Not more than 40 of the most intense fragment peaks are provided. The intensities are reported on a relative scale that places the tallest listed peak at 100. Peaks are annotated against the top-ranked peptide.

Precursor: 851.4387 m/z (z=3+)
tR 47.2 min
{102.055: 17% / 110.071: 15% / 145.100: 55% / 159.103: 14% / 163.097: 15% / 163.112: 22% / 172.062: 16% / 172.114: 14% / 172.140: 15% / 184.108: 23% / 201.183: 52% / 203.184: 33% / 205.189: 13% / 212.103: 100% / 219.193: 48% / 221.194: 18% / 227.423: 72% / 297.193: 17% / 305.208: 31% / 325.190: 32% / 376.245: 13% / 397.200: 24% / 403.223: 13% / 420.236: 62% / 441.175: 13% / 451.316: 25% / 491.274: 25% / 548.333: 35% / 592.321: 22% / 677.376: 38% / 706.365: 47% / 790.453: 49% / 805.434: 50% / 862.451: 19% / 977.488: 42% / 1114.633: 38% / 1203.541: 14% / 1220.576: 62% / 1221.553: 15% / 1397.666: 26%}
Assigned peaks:
y1 +K[+304.2054]: 451.32
y2 +N[-17.0265]: 548.33
y3 +E: 677.38
y4 +L: 790.45
y7 +PNI: 1114.63
b1 +[+304.2054]-D: 420.24
b2 +A: 491.27
b3 +T: 592.32
b4 +N: 706.37
b5 +V: 805.43
b6 +G: 862.45
b7 +D: 977.49
b10 +EGG: 1220.58
b10-NH3: 1203.54
int(PN-CO): 184.11
int(PN): 212.10
imm E: 102.06
tag ion: 305.21
Putative IDs:
* [+304.2054]-DATNVGDEGGFAPNILEN[-17.0265]K[+304.2054]: 0.75
Precursor neutral mass: 2551.294 Da

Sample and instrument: The biological material was derived from Capra hircus. Recorded for this sample: strain: Anhui white goat; material: ovary; itraq mix: prepubertal and pubertal ovaries. Protease used: trypsin. Measurements were performed with Q Exactive HF as the instrument.